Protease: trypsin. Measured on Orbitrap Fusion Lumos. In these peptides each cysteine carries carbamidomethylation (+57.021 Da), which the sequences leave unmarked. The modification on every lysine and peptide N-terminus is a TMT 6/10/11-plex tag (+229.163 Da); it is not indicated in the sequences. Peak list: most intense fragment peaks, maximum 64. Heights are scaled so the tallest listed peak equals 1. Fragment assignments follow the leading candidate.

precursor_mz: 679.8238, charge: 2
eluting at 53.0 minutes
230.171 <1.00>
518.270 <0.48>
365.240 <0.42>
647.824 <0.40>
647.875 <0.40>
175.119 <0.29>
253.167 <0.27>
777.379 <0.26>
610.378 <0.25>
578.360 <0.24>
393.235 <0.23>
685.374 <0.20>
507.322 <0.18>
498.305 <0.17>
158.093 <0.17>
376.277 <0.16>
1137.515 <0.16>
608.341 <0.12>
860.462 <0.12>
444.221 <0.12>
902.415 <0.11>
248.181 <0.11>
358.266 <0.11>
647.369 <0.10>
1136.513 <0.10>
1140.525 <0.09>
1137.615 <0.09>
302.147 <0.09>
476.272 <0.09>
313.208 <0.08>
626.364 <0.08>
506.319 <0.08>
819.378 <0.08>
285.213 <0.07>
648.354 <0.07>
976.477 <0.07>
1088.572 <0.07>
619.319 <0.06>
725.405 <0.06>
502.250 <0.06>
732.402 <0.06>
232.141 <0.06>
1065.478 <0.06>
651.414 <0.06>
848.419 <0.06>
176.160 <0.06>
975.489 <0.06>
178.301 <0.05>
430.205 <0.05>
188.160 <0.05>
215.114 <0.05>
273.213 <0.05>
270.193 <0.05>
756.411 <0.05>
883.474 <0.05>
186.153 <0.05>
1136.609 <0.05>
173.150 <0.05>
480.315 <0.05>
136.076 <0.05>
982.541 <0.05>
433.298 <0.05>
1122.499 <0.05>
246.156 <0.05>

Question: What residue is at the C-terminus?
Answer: Arginine (R).

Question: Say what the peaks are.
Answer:
175.119  y1+
232.141  y2+
518.270  y5+
819.378  y7+
393.235  b1+
158.093  y1-NH3+
215.114  y2-NH3+
302.147  y3-NH3+
430.205  y4-NH3+
902.415  y8-CH4SO+
777.379  b4-CH4SO+
848.419  b5-CH4SO+
976.477  b6-CH4SO+
365.240  a1+
647.824  p-CH4SO++
136.076  Imm-Y
230.171  intact tag

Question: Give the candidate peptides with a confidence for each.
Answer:
- YM(+15.99)WDAQSGR (confidence 0.99)
Looks chimeric with: M(+15.99)VSADAYK (2+, m/z 679.88): y1+ 376.277, b2+ 476.272, y3+ 610.378, y4+ 725.405, y6+ 883.474, y7+ 982.541